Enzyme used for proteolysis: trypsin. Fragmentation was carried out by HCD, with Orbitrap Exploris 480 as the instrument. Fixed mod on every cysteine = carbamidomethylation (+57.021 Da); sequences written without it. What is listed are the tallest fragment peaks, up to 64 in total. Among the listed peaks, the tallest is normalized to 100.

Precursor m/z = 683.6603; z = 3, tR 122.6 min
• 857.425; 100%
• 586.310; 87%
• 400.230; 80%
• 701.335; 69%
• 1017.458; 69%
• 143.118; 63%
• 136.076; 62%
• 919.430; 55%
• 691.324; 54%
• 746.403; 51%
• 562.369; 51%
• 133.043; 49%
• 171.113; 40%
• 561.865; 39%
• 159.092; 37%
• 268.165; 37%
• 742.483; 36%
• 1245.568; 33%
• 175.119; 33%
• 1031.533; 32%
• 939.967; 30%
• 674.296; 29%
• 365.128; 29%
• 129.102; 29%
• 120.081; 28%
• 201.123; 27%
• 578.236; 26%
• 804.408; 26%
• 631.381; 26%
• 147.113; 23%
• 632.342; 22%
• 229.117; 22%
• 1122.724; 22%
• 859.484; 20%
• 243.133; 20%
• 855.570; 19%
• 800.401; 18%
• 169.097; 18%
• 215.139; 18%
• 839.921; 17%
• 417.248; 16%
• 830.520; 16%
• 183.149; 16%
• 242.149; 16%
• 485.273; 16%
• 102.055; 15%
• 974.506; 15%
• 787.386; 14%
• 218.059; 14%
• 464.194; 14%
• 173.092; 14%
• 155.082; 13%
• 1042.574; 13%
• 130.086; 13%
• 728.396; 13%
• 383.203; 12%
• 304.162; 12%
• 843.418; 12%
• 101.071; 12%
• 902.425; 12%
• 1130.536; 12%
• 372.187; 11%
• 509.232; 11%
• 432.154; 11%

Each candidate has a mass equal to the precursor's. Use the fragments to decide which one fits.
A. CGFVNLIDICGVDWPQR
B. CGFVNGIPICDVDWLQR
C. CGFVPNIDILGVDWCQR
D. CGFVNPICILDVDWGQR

Option: A; peptide: CGFVNLIDICGVDWPQR. Counting the matched b and y ions gives 17 for A, 5 for B, 4 for C and 5 for D.

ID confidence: 99%
Assignments: 857.425 y7, 586.310 y4, 400.230 y3, 701.335 y5, 1017.458 y8, 919.430 b8, 691.324 b6, 133.043 a1, 159.092 imm. W, 1245.568 y10, 175.119 y1, 674.296 b6-NH3, 365.128 b3, 120.081 imm. F, 201.123 int ID-CO, 578.236 b5, 804.408 b7, 229.117 int ID, 800.401 y6, 787.386 b7-NH3, 218.059 b2, 464.194 b4, 383.203 y3-NH3, 101.071 imm. Q, 1130.536 y9, 509.232 y8++, 432.154 int CGVD
Probably mixed in: TAAQLLEEYGDLDTLLER (3+), giving 173.092 b2, 304.162 y2, 372.187 b4, 417.248 y3, 485.273 b5, 746.403 y6, 859.484 y7, 1031.533 y9